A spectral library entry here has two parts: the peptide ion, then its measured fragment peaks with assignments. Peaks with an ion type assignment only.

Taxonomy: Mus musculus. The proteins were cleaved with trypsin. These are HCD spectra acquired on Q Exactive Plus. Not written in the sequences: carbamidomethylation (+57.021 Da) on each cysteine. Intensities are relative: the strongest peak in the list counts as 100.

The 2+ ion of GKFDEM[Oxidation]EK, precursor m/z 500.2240
	84.045;2% imm E-18
	84.082;26% imm K-17
	102.054;2% imm E
	120.081;2% imm F
	129.102;100% y(1)-18
	130.086;3% y(1)-17
	147.113;8% y(1)
	169.097;8% b(2)-17
	186.124;30% b(2)
	276.155;3% y(2)
	333.194;2% b(3)
	488.239;3% y(4)-64
	552.233;8% y(4)
	603.262;3% y(5)-64
	667.259;8% y(5)
	750.329;23% y(6)-64
	814.328;22% y(6)
Probability: 99%

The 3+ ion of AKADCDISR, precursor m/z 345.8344
	84.081;32% imm K-17
	86.097;97% imm L/I
	88.040;14% imm D
	112.087;5% imm R-17
	133.043;13% imm C(cam)
	158.093;10% y(1)-17
	175.119;38% y(1)
	187.071;6% AD internal
	200.139;15% b(2)
	201.124;9% IS internal
	245.125;12% y(2)-17
	262.151;100% y(2)
	276.065;6% DC internal
	375.235;39% y(3)
	386.205;11% b(4)
	462.128;6% ADCD internal
	472.252;5% y(4)-18
	490.262;19% y(4)
	661.260;17% b(6)
Probability: 98%

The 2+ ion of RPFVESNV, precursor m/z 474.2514
	70.066;27% imm P
	72.081;100% imm V
	84.045;10% imm E-18
	87.056;23% imm N
	102.055;16% imm E
	118.087;25% y(1)
	120.081;9% imm F
	202.082;7% SN internal
	215.102;7% y(2)-17
	232.130;7% y(2)
	254.162;15% b(2)
	401.228;15% b(3)
	472.302;11% a(4)
	500.298;29% b(4)
	601.344;7% a(5)
	629.340;28% b(5)
	698.361;12% b(6)-18
	716.372;12% b(6)
	802.419;9% a(7)
	813.389;10% b(7)-17
	830.413;18% b(7)
Probability: 99%

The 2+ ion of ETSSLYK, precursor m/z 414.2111
	60.045;58% imm S
	74.061;24% imm T
	84.045;32% imm E-18
	84.081;33% imm K-17
	86.097;70% imm L/I
	102.055;27% a(1)
	129.102;48% y(1)-18
	130.086;44% y(1)-17
	136.076;32% imm Y
	147.076;15% SS-28 internal
	147.113;94% y(1)
	157.061;5% SS-18 internal
	175.072;5% SS internal
	203.102;11% a(2)
	213.087;25% b(2)-18
	270.145;17% SSL-18 internal
	288.155;13% SSL internal
	292.164;21% y(2)-18
	310.176;100% y(2)
	387.151;10% b(4)-18
	423.262;33% y(3)
	510.292;47% y(4)
	597.324;73% y(5)
	698.368;5% y(6)
Probability: 99%